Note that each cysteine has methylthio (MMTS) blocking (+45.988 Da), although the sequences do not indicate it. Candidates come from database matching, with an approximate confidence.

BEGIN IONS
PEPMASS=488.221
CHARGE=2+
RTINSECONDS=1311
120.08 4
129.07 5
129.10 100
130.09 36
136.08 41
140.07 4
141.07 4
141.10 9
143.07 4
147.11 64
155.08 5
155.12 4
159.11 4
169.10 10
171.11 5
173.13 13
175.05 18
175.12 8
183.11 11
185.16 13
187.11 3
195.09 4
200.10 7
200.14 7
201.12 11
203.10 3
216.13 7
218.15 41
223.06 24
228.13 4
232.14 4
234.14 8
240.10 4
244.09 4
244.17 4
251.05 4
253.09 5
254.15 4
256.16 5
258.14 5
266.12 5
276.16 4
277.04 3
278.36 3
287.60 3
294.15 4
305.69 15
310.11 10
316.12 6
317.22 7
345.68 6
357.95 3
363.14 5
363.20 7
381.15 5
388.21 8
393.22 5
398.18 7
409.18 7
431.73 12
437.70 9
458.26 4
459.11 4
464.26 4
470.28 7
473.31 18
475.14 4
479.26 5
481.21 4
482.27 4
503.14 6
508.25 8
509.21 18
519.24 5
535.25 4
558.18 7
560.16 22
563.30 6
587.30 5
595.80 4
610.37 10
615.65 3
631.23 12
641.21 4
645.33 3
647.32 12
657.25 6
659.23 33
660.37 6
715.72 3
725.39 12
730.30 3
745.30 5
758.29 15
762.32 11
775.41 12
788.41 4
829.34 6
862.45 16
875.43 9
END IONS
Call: TCDHGVVAK (0.99)
Modified residues: only the fixed ones
Theoretical neutral mass: 974.4314 Da
Assigned peaks: {"129.10": "y(1)-H2O", "130.09": "y(1)-NH3", "147.11": "y(1)", "200.14": "y(2)-H2O", "201.12": "y(2)-NH3", "218.15": "y(2)", "223.06": "a(2)", "251.05": "b(2)", "256.16": "int GVV", "294.15": "int HGV", "305.69": "y(6)(2+)", "310.11": "int DHG", "317.22": "y(3)", "363.20": "y(7)(2+)", "393.22": "int HGVV", "409.18": "int DHGV", "437.70": "y(8)(2+)", "459.11": "int CDHG", "473.31": "y(5)", "475.14": "a(4)", "503.14": "b(4)", "560.16": "b(5)", "610.37": "y(6)", "631.23": "a(6)", "641.21": "b(6)-H2O", "659.23": "b(6)", "725.39": "y(7)", "730.30": "a(7)", "758.29": "b(7)", "829.34": "b(8)"}

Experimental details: The sample is from Marchantia polymorpha. Enzymatic digestion was performed using trypsin. Instrument: Orbitrap Exploris 480; fragmentation: HCD.